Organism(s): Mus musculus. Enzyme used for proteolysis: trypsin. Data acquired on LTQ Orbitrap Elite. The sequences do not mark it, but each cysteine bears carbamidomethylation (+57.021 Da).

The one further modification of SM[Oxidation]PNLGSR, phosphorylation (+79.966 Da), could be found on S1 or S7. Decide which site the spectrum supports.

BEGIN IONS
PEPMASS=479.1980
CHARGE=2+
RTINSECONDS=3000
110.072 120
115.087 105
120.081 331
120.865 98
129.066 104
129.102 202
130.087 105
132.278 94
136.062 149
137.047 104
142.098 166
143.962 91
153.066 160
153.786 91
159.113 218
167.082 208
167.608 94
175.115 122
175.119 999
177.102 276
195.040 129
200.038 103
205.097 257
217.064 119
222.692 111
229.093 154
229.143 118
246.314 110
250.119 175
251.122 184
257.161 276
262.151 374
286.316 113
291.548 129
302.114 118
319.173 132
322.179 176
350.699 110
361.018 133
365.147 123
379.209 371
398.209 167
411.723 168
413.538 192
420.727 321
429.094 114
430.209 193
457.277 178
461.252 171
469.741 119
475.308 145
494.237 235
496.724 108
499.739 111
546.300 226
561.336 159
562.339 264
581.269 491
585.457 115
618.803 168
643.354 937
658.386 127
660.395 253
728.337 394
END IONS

The position is S1, as in S[Phospho]M[Oxidation]PNLGSR. S1 fits y2 at 262.151, y5 at 546.300 and y6 at 643.354; the alternative, S7, fails to.

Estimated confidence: 98%
Peak annotations: y1 175.119, y2 262.151, y3 319.173, y5 546.300, y6 643.354, y6(2+) 322.179, b2-98 217.064, p-98(2+) 430.209